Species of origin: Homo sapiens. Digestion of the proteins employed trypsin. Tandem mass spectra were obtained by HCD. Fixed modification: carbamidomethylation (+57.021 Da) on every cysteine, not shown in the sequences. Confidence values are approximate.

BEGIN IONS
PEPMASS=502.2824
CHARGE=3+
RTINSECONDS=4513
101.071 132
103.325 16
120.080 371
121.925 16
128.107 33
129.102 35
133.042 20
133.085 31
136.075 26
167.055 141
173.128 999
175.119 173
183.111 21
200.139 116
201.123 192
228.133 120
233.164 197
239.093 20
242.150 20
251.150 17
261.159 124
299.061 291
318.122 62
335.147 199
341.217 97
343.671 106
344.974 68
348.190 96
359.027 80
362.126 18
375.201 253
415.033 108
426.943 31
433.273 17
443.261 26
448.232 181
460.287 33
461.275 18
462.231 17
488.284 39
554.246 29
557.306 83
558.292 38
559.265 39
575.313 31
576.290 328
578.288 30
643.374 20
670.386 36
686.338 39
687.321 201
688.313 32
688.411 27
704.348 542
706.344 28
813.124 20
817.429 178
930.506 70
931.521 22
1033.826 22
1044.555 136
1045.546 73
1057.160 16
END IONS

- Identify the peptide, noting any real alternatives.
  {"SIFINLLQQICR": "99%"}

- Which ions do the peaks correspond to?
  [(101.071, "imm. Q"), (120.080, "imm. F"), (133.042, "imm. C(cam)"), (173.128, "a2"), (175.119, "y1"), (183.111, "b2-H2O"), (200.139, "internal-IN-CO"), (201.123, "b2"), (228.133, "internal-IN"), (233.164, "internal-IF-CO"), (242.150, "internal-LQ"), (261.159, "internal-IF"), (318.122, "y2-NH3"), (335.147, "y2"), (341.217, "internal-INL"), (348.190, "b3"), (375.201, "internal-FIN"), (443.261, "b4-H2O"), (448.232, "y3"), (461.275, "b4"), (488.284, "internal-IFIN"), (557.306, "b5-H2O"), (558.292, "b5-NH3"), (559.265, "y4-NH3"), (575.313, "b5"), (576.290, "y4"), (670.386, "b6-H2O"), (687.321, "y5-NH3"), (704.348, "y5"), (817.429, "y6"), (930.506, "y7"), (1044.555, "y8")]

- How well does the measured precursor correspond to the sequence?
  The calculated m/z equals 502.2817; accordingly, the error equals +1.5 ppm.